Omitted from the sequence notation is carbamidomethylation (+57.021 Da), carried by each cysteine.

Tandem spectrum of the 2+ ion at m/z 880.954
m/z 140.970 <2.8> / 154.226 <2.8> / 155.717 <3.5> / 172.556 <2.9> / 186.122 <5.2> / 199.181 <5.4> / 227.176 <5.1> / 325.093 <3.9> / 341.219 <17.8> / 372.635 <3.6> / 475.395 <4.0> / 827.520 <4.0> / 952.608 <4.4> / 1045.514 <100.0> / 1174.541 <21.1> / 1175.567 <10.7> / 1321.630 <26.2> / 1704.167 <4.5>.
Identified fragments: 1045.514 [y9] | 1321.630 [y11 +FE] | 227.176 [b2 +LL] | 341.219 [b3 +N] | 199.181 [a2]
Rank 1: LLNVFEPCTLQVGDR
Estimated confidence: 90%
Close rivals: nothing close
Modifications: only the fixed ones | Formula: C77H125N21O24S | Monoisotopic mass: 1759.8927 Da | Observed mass: 1759.893 Da | Stretches of unproven order: F5-E6, P7-R15

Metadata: Organisms in this study: Spodoptera frugiperda and Trichoplusia ni. Experimental condition: strain: High Five; material: cells; extract: tryptic peptides, high pH reversed-phase prefractionated; method: MaxQuant Andromeda peak list, HCD FTMS. Digestion was done with trypsin. Fragment m/z values are singly charged equivalents where a charge could be assigned, and as recorded otherwise.